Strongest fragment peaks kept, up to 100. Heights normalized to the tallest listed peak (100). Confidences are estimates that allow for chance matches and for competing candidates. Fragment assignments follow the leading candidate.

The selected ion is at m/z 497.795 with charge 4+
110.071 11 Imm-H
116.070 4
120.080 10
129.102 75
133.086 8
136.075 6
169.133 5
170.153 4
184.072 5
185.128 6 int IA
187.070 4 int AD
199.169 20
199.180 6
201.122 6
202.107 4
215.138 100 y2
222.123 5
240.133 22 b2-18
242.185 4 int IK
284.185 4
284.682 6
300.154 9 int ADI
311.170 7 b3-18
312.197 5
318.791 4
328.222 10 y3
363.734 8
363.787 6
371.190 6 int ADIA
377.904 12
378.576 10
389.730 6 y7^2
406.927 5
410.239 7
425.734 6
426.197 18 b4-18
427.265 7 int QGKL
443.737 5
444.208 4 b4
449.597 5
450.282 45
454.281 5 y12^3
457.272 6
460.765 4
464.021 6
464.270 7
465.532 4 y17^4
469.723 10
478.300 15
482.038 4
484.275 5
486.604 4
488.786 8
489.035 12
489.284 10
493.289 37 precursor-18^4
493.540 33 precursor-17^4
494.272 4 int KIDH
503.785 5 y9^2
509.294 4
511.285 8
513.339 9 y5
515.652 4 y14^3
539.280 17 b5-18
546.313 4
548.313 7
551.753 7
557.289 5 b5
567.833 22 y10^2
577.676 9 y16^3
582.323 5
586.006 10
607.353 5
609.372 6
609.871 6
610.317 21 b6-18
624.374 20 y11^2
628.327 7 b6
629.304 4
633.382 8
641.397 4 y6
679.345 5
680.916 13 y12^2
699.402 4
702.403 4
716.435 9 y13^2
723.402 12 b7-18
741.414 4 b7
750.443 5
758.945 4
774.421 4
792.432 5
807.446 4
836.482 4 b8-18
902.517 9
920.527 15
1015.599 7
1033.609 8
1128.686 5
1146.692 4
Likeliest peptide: EKADIALIKIDHQGKLPV (prob. 99%)
Modified residues: none; Share of listed intensity explained: 47%; Cleavages seen: 13 of 17; From protein: Serine protease HTRA1 (HTRA1, Q92743); Precursor neutral mass: 1987.151 Da

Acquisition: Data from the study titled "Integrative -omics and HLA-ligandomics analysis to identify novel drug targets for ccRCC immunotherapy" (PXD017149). The sample material stems from Homo sapiens. Experimental condition: material: tumor tissue; clinical group: clear cell renal cell carcinoma; extract: HLA class II peptides (Tü39 and L243 immunoprecipitation). These are peptides measured without any protease digest. Which instrument and fragmentation? LTQ Orbitrap and HCD.